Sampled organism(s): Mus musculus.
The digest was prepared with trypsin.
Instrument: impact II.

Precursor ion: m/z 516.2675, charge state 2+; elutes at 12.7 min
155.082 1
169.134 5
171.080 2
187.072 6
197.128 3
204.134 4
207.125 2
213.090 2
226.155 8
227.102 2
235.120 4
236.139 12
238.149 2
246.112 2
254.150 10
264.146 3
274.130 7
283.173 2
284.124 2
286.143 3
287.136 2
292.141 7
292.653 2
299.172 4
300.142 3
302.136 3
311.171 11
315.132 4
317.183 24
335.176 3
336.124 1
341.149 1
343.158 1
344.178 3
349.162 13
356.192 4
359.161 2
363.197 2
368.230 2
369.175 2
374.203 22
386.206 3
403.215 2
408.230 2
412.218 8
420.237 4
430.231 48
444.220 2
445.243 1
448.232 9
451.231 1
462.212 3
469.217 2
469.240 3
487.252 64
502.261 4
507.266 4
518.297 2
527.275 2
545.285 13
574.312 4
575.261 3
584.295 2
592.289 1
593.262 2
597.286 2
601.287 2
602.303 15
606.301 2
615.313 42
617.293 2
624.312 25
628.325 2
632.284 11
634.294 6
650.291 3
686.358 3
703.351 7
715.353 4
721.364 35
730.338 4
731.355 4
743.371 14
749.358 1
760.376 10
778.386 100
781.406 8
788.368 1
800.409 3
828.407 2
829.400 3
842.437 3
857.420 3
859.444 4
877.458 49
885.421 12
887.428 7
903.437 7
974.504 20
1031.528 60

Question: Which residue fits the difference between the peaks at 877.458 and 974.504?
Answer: The observed gap, 97.046, agrees with the residue mass of proline (P), 97.053.

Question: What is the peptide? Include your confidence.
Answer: GPVGPHGP[Oxidation]P[Oxidation]GK
Est. probability: 0.90

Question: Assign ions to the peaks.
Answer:
b2 155.082
internal PV-CO 169.134
internal PV 197.128
y2 204.134
internal PH-CO 207.125
a3 226.155
internal P[Oxidation]P[Oxidation] 227.102
internal PH 235.120
b3-H2O 236.139
b3 254.150
internal GP[Oxidation]P[Oxidation] 284.124
internal GPH 292.141
b7-H2O^2 292.653
y3-H2O 299.172
b4 311.171
y3 317.183
internal GP[Oxidation]P[Oxidation]G 341.149
internal GPHG 349.162
b5 408.230
y4-H2O 412.218
y4 430.231
y5 487.252
parent-H2O^2 507.266
b6-H2O 527.275
b6 545.285
a7 574.312
internal PHGP[Oxidation]P[Oxidation]G 575.261
b7-H2O 584.295
b7 602.303
y6 624.312
b8 715.353
y7 721.364
y8 778.386
a9 800.409
b9 828.407
y9 877.458
b10 885.421
y10 974.504
parent 1031.528